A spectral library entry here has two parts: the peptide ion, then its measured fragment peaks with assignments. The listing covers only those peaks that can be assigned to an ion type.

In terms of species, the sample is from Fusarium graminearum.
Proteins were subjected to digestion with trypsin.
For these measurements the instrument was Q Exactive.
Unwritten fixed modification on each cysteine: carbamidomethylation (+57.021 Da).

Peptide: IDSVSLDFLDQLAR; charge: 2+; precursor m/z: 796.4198
120.081  10 = imm F, 175.119  15 = y1, 201.124  5 = a2, 229.118  15 = b2, 246.156  6 = y2,
256.129  6 = SVS-H2O internal, 274.140  7 = SVS internal, 284.124  26 = DSV-H2O internal, 298.140  15 = b3-H2O, 302.135  9 = DSV internal,
316.151  16 = b3, 359.241  7 = y3, 387.225  13 = SVSL internal, 397.209  6 = b4-H2O, 484.241  7 = b5-H2O,
487.300  35 = y4, 602.330  18 = y5, 715.415  16 = y6, 862.482  50 = y7, 977.506  69 = y8,
1090.590  35 = y9, 1159.616  5 = y10-H2O, 1177.624  100 = y10, 1276.699  23 = y11, 1363.722  11 = y12,
1478.759  25 = y13
Confidence in the match: confident